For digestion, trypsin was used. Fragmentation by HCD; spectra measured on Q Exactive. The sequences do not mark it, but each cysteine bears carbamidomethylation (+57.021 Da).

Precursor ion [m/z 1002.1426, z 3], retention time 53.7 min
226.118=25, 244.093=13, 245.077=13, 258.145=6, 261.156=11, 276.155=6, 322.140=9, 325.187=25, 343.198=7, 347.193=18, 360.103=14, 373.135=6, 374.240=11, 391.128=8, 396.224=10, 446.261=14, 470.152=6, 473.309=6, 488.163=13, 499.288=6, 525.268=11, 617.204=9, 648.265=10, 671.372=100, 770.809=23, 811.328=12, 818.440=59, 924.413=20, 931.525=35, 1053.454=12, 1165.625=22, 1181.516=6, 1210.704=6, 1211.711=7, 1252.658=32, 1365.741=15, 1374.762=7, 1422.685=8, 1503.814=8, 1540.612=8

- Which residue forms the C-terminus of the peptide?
  Lysine (K).

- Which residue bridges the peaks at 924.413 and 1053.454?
  The separation is 129.041, consistent with glutamate (E) at residue mass 129.043.

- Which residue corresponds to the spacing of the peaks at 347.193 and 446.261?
  The interval measures 99.068 and matches valine (V), residue mass 99.068.

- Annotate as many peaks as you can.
  226.118: PQ internal, 244.093: b2, 245.077: DE internal, 258.145: y2-H2O, 276.155: y2, 322.140: SYA internal, 325.187: PQV internal, 347.193: y3, 360.103: DED internal, 373.135: EQD internal, 391.128: b3, 396.224: PQVA internal, 446.261: y4, 488.163: QDED internal, 525.268: PQVAE internal, 648.265: b5, 671.372: y6, 770.809: b12^2+, 811.328: b6, 818.440: y7, 924.413: b7, 931.525: y8, 1053.454: b8, 1165.625: y10, 1181.516: b9, 1252.658: y11, 1365.741: y12, 1540.612: b12

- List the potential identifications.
  NEM[+15.9949]KEYLEQDEDVLSYALFPQVAEK - confident

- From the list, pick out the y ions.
  y2, y3, y4, y6, y7, y8, y10, y11 and y12.

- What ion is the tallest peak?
  Identity of m/z 671.372: y6 - the last 6 residues (PQVAEK), charge 1+.

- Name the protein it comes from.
  Conserved carboxylase region (Cthe_0701, A3DDA7, Acetivibrio thermocellus), residues 415 to 439.